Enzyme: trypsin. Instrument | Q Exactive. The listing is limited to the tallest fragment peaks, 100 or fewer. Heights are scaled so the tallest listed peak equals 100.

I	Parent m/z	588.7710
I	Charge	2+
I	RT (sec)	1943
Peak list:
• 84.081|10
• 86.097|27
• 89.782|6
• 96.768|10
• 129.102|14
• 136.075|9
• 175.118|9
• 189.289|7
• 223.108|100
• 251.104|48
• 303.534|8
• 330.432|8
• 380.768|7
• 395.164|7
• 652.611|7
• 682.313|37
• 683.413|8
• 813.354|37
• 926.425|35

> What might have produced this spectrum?
SYLMTNYER
Est. probability: 0.99

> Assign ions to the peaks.
175.118 (y1), 682.313 (y5), 813.354 (y6), 251.104 (b2), 223.108 (a2), 86.097 (L/I immonium), 136.075 (Y immonium)

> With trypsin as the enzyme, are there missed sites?
Missed sites: 0.

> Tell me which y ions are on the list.
y1, y5 and y6.

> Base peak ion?
m/z 223.108 is labelled a2, which refers to the first 2 residues (SY), charge 1+, minus CO.

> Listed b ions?
b2.